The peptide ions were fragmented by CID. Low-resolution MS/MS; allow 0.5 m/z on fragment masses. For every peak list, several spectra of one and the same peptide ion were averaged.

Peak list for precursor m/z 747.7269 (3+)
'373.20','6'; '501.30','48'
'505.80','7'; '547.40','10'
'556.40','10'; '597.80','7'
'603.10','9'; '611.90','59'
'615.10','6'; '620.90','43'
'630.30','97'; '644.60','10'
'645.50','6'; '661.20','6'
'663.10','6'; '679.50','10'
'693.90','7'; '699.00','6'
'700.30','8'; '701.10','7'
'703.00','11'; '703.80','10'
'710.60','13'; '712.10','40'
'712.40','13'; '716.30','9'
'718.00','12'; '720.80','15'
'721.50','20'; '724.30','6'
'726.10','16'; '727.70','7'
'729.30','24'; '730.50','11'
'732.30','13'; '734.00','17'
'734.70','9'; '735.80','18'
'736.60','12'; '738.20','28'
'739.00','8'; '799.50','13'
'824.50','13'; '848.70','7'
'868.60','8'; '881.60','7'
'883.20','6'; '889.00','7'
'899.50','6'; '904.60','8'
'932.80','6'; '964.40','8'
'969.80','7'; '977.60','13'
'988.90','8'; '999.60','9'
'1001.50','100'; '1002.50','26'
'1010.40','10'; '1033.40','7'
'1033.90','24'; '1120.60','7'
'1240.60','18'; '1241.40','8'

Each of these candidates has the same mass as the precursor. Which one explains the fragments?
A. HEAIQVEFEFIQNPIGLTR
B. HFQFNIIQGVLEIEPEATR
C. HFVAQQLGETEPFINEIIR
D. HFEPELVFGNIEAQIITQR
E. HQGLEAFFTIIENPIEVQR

Answer: C
b and y ions matched: 4 for A, 3 for B, 14 for C, 4 for D and 6 for E.

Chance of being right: 0.99
Fragment matches:
1001.50	y8+
611.90	b11-H2O++
501.30	y8++
620.90	b11++
1002.50	y8+ isotope
1033.90	b18++
1240.60	b11+
734.00	b13-H2O++
824.50	b7+
977.60	b17++
799.50	b14++
644.60	y5+
1010.40	b9+
547.40	b10-H2O++
556.40	b10++
1241.40	b11+ isotope
904.60	y7+
505.80	b9++
881.60	b8+